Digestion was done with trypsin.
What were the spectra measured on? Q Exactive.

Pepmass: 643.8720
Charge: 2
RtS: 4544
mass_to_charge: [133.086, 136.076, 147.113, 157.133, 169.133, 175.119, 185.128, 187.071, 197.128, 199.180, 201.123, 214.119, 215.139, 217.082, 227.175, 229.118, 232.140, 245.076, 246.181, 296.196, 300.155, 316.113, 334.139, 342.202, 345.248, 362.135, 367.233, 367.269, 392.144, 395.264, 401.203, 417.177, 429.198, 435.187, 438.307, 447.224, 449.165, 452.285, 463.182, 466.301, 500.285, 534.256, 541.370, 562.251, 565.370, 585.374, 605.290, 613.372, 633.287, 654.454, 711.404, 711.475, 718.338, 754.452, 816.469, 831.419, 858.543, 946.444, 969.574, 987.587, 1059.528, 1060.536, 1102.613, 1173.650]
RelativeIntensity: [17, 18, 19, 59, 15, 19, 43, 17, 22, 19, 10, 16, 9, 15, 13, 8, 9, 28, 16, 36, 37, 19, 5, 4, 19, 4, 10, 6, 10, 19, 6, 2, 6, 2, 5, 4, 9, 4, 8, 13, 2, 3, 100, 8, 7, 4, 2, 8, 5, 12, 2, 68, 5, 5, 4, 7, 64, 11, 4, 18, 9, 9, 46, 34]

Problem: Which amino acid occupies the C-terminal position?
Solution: K, lysine.

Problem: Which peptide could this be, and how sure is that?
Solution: IADEFGLPVVVK
Assignment confidence: 99%

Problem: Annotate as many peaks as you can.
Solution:
147.113	y1
157.133	a2
169.133	int PV-CO
185.128	b2
187.071	int AD
197.128	int PV
217.082	int DE-CO
245.076	int DE
246.181	y2
296.196	int PVV
300.155	b3
316.113	int ADE
334.139	int EFG
345.248	y3
367.233	int GLPV
392.144	int DEF
395.264	int PVVV
401.203	a4
429.198	b4
447.224	int EFGL
449.165	int DEFG
463.182	int ADEF
541.370	y5
605.290	a6
633.287	b6
654.454	y6
711.475	y7
858.543	y8
969.574	y9-H2O
987.587	y9
1102.613	y10
1173.650	y11

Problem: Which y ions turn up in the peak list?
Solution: y1, y2, y3, y5, y6, y7, y8, y9, y10 and y11.

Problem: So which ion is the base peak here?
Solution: m/z 541.370 is labelled y5, which refers to the last 5 residues (PVVVK), charge 1+.